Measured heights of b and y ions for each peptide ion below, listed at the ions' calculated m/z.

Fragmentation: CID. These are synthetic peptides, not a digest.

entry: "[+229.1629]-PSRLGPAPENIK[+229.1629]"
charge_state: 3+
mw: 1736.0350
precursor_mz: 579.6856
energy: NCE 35
masses: [188.64,285.68,342.22,366.73,370.73,376.28,414.26,415.25,419.26,450.77,454.78,489.36,499.30,503.31,527.81,567.83,584.35,603.40,624.85,662.40,681.39,683.44,705.92,732.45,740.46,829.50,837.51,900.54,908.55,997.59,1054.61,1134.65,1167.69,1248.69,1361.77]
heights: [30,120,50,30,100,939,70,519,180,30,549,430,80,140,50,629,10,989,829,100,500,70,90,360,60,999,30,80,360,60,60,40,40,30,30]
label: ["y1++","b3++","b4++","y4++","b5++","y1","b2","y5++","b6++","y6++","b7++","y2","y7++","b8++","y8++","b9++","y9++","y3","b10++","y10++","b11++","b4","y11++","y4","b5","y5","b6","y6","b7","y7","y8","b9","y9","b10","b11"]

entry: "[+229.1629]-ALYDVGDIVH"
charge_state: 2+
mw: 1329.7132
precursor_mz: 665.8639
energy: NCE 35
masses: [255.15,301.21,368.23,414.29,483.26,540.28,577.35,639.35,692.38,754.37,791.45,848.47,917.44,963.50,1030.52,1076.58,1175.65]
heights: [140,30,70,50,10,40,60,340,649,20,110,40,20,679,20,509,999]
label: ["y2","b1","y3","b2","y4","y5","b3","y6","b4","y7","b5","b6","y8","b7","y9","b8","b9"]

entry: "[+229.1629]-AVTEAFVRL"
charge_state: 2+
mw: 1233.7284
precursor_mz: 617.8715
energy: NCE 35
masses: [288.20,301.21,387.27,400.28,501.32,534.34,552.32,605.38,630.37,701.40,734.42,835.47,848.47,934.54,947.54]
heights: [30,350,40,290,200,60,999,989,839,809,130,519,899,509,420]
label: ["y2","b1","y3","b2","b3","y4","b8++","y5","b4","b5","y6","y7","b6","y8","b7"]

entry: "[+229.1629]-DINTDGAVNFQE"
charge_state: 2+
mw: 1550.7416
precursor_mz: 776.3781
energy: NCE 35
masses: [276.12,345.20,423.19,458.28,537.23,572.32,636.30,673.37,707.34,764.36,788.40,845.42,879.38,916.46,980.43,1015.53,1094.47,1129.57,1207.56,1276.64]
heights: [196,196,119,152,304,163,196,228,65,109,43,141,119,271,87,999,76,369,217,293]
label: ["y2","b1","y3","b2","y4","b3","y5","b4","y6","y7","b5","b6","y8","b7","y9","b8","y10","b9","y11","b10"]

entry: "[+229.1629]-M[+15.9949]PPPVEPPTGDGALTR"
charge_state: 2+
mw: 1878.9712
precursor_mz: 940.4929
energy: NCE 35
masses: [377.21,474.26,492.76,517.31,655.34,689.36,703.87,752.39,767.43,790.41,887.46,896.47,984.51,1113.55,1212.62,1309.67,1363.68,1406.73,1503.78]
heights: [270,20,60,390,50,20,190,999,20,10,40,250,789,60,20,130,110,80,629]
label: ["b1","b2","y10++","y5","y13++","y7","y14++","y15++","b5","y8","y9","b6","y10","y11","y12","y13","b11","y14","y15"]

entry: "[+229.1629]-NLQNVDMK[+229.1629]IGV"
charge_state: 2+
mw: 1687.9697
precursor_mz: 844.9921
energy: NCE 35
masses: [344.21,457.30,585.36,645.45,673.39,699.40,701.40,757.94,776.49,786.45,798.47,891.52,913.49,990.59,1044.53,1104.63,1232.69,1345.77,1514.88]
heights: [160,120,180,100,10,180,999,929,779,450,190,210,819,100,70,170,120,100,30]
label: ["b1","b2","b3","y4","y10++","b4","b8++","b9++","y5","b10++","b5","y6","b6","y7","b7","y8","y9","y10","b9"]

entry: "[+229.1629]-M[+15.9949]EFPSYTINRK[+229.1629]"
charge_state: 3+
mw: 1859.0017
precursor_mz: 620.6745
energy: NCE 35
masses: [188.64,266.69,323.71,376.28,377.21,380.26,430.78,506.25,512.31,532.38,555.83,604.35,646.42,653.32,677.89,742.87,759.50,837.40,860.55,1000.46,1101.51,1207.70,1214.60]
heights: [10,20,20,240,80,70,50,160,50,20,40,280,30,150,999,659,20,70,20,30,40,30,10]
label: ["y1++","y2++","y3++","y1","b1","y4++","y5++","b2","y6++","y2","y7++","y8++","y3","b3","y9++","b10++","y4","b5","y5","b6","b7","y8","b8"]

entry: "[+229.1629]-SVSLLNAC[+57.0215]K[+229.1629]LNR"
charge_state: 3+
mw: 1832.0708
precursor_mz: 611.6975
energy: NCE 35
masses: [175.12,289.16,317.20,380.26,402.25,416.27,460.27,495.79,503.30,552.81,616.39,665.89,709.41,716.42,729.47,759.50,772.97,829.99,843.51,914.55,919.53,990.57,1074.58,1104.61,1217.70]
heights: [33,65,115,49,98,115,82,115,279,147,279,147,393,147,393,410,295,999,147,65,49,49,16,65,33]
label: ["y1","y2","b1","y4++","y3","b2","y5++","y6++","b3","y7++","b4","y9++","y10++","b9++","b5","y4","b10++","b11++","b6","b7","y5","y6","b8","y7","y8"]

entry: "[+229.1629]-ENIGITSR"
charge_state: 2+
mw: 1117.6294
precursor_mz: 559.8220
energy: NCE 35
masses: [175.12,262.15,359.21,363.20,473.26,476.28,533.30,586.34,643.36,646.39,756.45,760.43,857.49,944.53]
heights: [269,77,346,77,500,38,384,230,653,192,999,577,423,384]
label: ["y1","y2","b1","y3","b2","y4","y5","b3","b4","y6","b5","y7","b6","b7"]

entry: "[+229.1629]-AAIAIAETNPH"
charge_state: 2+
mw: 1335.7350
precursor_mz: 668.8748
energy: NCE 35
masses: [253.13,301.21,367.17,372.24,468.22,485.33,556.37,597.26,740.49,781.38,852.42,869.53,965.51,970.58,1036.54,1084.62,1181.67]
heights: [480,60,40,100,190,260,769,70,330,50,90,500,40,260,40,999,30]
label: ["y2","b1","y3","b2","y4","b3","b4","y5","b6","y7","y8","b7","y9","b8","y10","b9","b10"]

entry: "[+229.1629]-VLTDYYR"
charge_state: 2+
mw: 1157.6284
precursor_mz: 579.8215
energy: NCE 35
masses: [175.12,329.24,338.18,442.32,501.25,543.37,616.27,658.40,717.32,821.46,830.40,984.52]
heights: [40,100,10,60,989,30,20,999,50,190,140,110]
label: ["y1","b1","y2","b2","y3","b3","y4","b4","y5","b5","y6","b6"]

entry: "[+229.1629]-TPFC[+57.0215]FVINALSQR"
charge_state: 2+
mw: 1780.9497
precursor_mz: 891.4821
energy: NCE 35
masses: [303.18,331.22,390.21,503.29,574.33,575.34,604.32,677.85,688.37,726.38,735.37,801.46,882.44,900.53,981.51,1047.59,1094.59,1207.63,1208.63,1279.67,1354.69,1392.75,1451.75,1479.79,1607.85]
heights: [49,177,18,6,18,18,12,43,116,30,85,140,999,49,128,79,91,152,30,24,24,79,609,55,61]
label: ["y2","b1","y3","y4","y5","b3","y10++","y11++","y6","y12++","b4","y7","b5","y8","b6","y9","b7","y10","b8","b9","y11","b10","y12","b11","b12"]